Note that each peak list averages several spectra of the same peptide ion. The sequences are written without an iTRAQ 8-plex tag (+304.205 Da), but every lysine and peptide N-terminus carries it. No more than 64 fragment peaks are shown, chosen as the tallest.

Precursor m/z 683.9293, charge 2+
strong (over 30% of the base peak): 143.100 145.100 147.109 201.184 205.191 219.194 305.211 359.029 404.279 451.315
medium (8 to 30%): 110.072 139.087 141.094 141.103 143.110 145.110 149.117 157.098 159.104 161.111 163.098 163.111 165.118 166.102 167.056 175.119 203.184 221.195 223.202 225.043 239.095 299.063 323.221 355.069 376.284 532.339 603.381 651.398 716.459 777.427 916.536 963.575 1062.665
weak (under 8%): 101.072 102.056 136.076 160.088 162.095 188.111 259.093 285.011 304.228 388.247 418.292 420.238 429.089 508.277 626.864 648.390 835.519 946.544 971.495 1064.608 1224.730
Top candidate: VQALAEK (prob. 0.99)
Formula: C47[13C]14H107N15[15N]2O17
Theoretical neutral mass: 1365.8441 Da
Share of listed intensity explained: 19%
Backbone bonds with an ion: 5 of 6
Residues the ladder does not order: A5-E6
Assignments:
  101.072 Q immonium
  102.056 E immonium
  305.211 whole tag
  376.284 a(1)
  404.279 b(1)
  451.315 y(1)
  532.339 b(2)
  603.381 b(3)
  651.398 y(3)
  716.459 b(4)
  835.519 y(5)
  916.536 b(6)
  946.544 y(6)-17
  963.575 y(6)

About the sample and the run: organism=Escherichia coli. The fragmentation method was HCD.